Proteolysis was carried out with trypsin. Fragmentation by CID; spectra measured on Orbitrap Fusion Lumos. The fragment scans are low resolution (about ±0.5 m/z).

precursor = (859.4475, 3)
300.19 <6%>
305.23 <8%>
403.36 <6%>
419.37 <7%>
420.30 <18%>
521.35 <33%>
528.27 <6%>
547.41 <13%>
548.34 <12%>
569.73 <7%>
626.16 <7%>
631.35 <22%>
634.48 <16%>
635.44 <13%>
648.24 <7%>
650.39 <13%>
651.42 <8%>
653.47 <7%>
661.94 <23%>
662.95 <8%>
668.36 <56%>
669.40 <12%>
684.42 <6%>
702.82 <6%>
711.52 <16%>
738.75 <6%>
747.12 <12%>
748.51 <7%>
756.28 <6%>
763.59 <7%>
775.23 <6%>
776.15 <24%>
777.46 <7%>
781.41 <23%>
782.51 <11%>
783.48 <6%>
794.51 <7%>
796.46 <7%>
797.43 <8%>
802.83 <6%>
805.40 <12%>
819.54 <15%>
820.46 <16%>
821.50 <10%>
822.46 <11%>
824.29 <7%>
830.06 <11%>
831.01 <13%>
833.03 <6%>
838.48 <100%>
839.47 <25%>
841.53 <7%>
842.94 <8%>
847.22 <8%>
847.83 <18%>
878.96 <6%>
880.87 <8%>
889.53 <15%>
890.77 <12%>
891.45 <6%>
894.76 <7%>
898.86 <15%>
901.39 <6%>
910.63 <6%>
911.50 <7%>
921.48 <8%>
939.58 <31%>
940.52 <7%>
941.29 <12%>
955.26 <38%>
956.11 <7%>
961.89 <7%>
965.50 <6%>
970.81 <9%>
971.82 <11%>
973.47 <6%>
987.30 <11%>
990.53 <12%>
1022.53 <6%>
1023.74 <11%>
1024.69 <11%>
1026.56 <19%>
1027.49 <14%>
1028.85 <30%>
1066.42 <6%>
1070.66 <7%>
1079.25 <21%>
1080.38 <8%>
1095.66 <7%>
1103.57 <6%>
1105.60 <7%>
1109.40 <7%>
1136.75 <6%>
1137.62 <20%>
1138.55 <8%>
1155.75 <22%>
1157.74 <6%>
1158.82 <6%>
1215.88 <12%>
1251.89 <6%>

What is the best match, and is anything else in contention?
NLPWKDLGVDIAVESTGLFTDGTK (confidence 99%)

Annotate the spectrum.
305.23 (y3); 420.30 (y4); 521.35 (y5); 650.39 (y6-H2O); 661.94 (b12(2+)); 668.36 (y6); 669.40 (y6 M+1); 776.15 (b14(2+)); 777.46 (y15(2+)); 781.41 (y7); 782.51 (y7 M+1); 819.54 (b15(2+)); 820.46 (y8-H2O); 838.48 (y8); 839.47 (y8 M+1); 889.53 (b17-H2O(2+)); 898.86 (b17(2+)); 939.58 (y9); 940.52 (y9 M+1); 955.26 (b18(2+)); 1023.74 (b9); 1024.69 (y20-H2O(2+)); 1026.56 (y10); 1027.49 (y10 M+1); 1028.85 (b19(2+)); 1079.25 (b20(2+)); 1136.75 (b21(2+)); 1137.62 (y11-H2O); 1155.75 (y11); 1215.88 (b23(2+))

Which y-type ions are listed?
y3, y4, y5, y6, y7, y8, y9, y10, y11 and y15.